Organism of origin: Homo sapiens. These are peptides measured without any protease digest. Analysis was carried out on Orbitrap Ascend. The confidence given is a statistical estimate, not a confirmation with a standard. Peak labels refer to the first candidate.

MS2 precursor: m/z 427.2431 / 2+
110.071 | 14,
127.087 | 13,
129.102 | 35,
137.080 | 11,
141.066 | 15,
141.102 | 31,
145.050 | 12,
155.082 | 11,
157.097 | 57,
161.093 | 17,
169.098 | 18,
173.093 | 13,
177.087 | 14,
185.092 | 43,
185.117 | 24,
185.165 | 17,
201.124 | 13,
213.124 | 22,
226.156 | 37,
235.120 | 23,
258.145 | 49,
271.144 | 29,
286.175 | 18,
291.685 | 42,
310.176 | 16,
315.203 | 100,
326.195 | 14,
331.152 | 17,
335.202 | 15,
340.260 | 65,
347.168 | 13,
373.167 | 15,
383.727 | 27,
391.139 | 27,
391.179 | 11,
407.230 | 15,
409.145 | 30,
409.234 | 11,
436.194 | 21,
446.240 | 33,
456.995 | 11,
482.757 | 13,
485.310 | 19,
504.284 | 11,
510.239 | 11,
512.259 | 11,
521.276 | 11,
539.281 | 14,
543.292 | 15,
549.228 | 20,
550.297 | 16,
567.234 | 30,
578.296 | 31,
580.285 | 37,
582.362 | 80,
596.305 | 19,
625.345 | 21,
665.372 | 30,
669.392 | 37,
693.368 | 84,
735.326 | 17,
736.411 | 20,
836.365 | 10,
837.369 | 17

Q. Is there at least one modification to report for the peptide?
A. None to report.

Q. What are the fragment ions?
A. y3 = 315.203, y5 = 485.310, y6 = 582.362, y6++ = 291.685, y7 = 669.392, y7++ = 335.202, y8++ = 383.727, b2 = 185.092, b6 = 539.281, y2-NH3 = 201.124, y7-H2O++ = 326.195, b6-H2O = 521.276, a2 = 157.097

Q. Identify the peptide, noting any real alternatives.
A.
  SPSPGLPKA (prob. 95%)

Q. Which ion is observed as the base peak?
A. m/z 315.203 is y3: the last 3 residues (PKA), charge 1+.